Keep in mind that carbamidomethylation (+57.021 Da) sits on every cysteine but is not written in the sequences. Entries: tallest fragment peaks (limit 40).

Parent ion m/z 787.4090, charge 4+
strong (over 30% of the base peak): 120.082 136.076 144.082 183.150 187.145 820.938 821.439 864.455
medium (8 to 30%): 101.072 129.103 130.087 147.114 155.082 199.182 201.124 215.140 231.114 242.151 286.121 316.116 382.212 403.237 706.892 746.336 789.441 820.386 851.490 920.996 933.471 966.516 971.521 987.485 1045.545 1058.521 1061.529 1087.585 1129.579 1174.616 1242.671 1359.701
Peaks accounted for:
- 147.114: y1
- 851.490: y7
- 966.516: y8
- 1129.579: y9
- 1242.671: y10
- 706.892: y12²⁺
- 820.938: y14²⁺
- 864.455: y15²⁺
- 920.996: y16²⁺
- 971.521: y17²⁺
- 746.336: b7
- 987.485: b9
- 1058.521: b10
- 129.103: y1-H2O
- 130.087: y1-NH3
- 155.082: internal GP
- 201.124: internal LS
- 242.151: internal IQ
- 316.116: internal AED
- 101.072: Q immonium
- 120.082: F immonium
- 136.076: Y immonium
- 821.439: y14²⁺ isotope
Proposed peptide: YGPIAEDIQAFTLSPMGLLYDHNRPVTK
Match confidence: 90%
Lower-ranked matches: none
PTMs: none | Mass error: +5.2 ppm | Share of listed intensity explained: 63% | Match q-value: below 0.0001 | Protein match: Dolichyl-diphosphooligosaccharide--protein glycosyltransferase subunit 1 (OST1, A0A1D8PK87) | Residues: 200-227 | Species: Candida albicans | Stretches of unproven order: Y1-D7, I8-Q9, P15-M16, G17-L18, H22-T27
Further peaks fit a co-eluting peptide: TIGGALQISDNSELR, charge 2, m/z 787.42; its peaks: b2 215.140, y7 820.386, y8 933.471, y9 1061.529, y10 1174.616, y13 1359.701

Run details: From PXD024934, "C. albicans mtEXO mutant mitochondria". The sample was taken from Candida albicans. Sample conditions: material: isolated mitochondria; extract: FASP trypsin digest. Proteins were cut into peptides with trypsin. Fragmentation by HCD; spectra measured on LTQ Orbitrap Elite.